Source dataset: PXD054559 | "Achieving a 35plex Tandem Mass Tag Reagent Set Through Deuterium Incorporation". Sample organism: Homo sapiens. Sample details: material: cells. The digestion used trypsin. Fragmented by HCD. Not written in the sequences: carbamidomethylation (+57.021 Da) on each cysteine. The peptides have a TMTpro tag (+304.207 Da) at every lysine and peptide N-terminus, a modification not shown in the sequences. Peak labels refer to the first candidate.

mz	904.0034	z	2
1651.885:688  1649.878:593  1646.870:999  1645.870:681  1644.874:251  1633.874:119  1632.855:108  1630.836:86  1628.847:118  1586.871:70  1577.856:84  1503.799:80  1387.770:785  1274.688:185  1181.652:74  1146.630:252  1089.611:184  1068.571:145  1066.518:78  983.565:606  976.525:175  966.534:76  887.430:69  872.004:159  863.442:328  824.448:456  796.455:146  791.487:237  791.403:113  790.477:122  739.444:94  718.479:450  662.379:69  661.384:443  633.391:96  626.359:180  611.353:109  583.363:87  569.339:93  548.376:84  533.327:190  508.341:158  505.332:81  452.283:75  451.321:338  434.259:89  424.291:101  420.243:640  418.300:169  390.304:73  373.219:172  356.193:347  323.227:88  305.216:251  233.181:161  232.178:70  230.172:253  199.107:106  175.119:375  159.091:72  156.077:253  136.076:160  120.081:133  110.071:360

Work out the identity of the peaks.
175.119 [y1 +R], 373.219 [y3 +PT], 569.339 [y5 +PV], 626.359 [y6 +G], 739.444 [y7 +L], 983.565 [y9 +PF], 1146.630 [y10 +Y], 1274.688 [y11 +Q], 1387.770 [y12 +I], 420.243 [b1 +D], 533.327 [b2 +I], 661.384 [b3 +Q], 824.448 [b4 +Y], 1068.571 [b6 +PF], 1181.652 [b7 +L], 356.193 [y3-17], 966.534 [y9-17], 505.332 [a2], 633.391 [a3], 796.455 [a4], 611.353 [PFLGPV internal], 120.081 [imm F], 136.076 [imm Y], 305.216 [tag ion]

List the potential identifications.
DIQYPFLGPVPTR [90%]